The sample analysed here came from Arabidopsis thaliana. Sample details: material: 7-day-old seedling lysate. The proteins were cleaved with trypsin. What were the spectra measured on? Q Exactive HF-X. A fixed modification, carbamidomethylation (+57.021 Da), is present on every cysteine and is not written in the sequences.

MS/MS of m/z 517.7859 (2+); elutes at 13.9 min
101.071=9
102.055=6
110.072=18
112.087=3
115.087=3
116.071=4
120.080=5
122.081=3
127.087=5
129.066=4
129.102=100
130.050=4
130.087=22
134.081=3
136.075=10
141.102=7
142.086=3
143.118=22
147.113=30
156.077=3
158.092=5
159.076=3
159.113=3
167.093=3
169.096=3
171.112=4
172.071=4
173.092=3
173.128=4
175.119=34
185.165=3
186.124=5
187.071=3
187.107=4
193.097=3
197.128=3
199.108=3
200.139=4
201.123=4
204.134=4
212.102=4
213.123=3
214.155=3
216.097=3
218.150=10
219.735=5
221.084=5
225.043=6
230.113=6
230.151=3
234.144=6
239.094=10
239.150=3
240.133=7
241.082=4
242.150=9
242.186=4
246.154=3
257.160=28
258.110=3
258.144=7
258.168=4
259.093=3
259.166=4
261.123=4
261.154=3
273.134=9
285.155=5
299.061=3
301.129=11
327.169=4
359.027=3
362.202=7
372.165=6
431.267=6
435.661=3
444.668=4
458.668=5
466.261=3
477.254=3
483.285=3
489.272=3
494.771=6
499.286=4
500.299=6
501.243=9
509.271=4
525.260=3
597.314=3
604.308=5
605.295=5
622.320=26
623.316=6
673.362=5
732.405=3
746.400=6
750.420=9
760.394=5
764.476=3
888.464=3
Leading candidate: GGGIKPYSQK
ID confidence: almost certain, 99%
Intensity explained: 42%; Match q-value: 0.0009
Annotation: 101.071: imm Q; 129.102: y1-H2O+; 130.087: y1-NH3+; 136.075: imm Y; 147.113: y1+; 172.071: b3+; 257.160: y2-H2O+; 258.144: y2-NH3+; 285.155: b4+; 362.202: y3+; 489.272: y9++; 509.271: precursor-NH3++; 525.260: y4+; 604.308: y5-H2O+; 605.295: y5-NH3+; 622.320: y5+; 673.362: b7+; 732.405: y6-H2O+; 750.420: y6+; 760.394: b8+; 888.464: b9+